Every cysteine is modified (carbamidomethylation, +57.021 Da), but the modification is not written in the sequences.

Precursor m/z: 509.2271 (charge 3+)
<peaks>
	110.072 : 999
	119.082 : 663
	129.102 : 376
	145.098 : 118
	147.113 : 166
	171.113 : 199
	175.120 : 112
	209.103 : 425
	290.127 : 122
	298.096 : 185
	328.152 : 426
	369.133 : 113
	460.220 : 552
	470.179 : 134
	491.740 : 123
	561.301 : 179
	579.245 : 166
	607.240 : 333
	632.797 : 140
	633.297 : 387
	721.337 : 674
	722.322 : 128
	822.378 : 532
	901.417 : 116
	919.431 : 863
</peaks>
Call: TCHAHPTCSEAVR, 99%
Modified residues: only the fixed ones
Calculated mass: 1524.6562 Da
Bonds covered: 7 of 12
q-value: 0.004
Order not shown by the fragments: T1-C2, H3-A4, S9-V12
Peak assignments: 175.120 (y1) | 561.301 (y5) | 721.337 (y6) | 822.378 (y7) | 919.431 (y8) | 460.220 (y8 2+) | 632.797 (y11 2+) | 470.179 (b4) | 607.240 (b5) | 901.417 (y8-H2O) | 579.245 (a5) | 171.113 (AV internal) | 209.103 (HA internal) | 298.096 (CH internal) | 369.133 (CHA internal) | 110.072 (immonium H)

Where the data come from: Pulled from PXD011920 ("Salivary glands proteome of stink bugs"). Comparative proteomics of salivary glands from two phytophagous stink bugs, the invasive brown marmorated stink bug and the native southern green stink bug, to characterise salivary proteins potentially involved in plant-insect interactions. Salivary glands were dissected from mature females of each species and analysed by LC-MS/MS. Digestion was done with trypsin. The instrument in this experiment was Q Exactive Plus.